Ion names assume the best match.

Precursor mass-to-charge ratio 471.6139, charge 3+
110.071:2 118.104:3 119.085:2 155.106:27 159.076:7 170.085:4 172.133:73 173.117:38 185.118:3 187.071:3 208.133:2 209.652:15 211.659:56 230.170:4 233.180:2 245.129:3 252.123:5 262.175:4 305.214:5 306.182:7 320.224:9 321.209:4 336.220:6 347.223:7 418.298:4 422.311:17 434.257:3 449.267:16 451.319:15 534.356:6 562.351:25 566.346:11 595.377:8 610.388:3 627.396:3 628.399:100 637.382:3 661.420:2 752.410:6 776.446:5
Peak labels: 451.319: y1, 566.346: y2, 637.382: y3, 752.410: y4, 449.267: b2, 562.351: b3, 661.420: b4, 776.446: b5, 534.356: a3, 305.214: tag ion
Candidate peptides:
- (tmtpro)-GSLVDADK(tmtpro) (confidence 99%)
Chemical formula: C49[13C]14H107N11[15N]4O20
Monoisotopic mass: 1411.8168 Da
Mass error: +2.2 ppm
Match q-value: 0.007

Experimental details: The protease used was trypsin. Analysis was carried out on Orbitrap Exploris 480. The software merged each recognised isotope cluster into one peak at charge 1.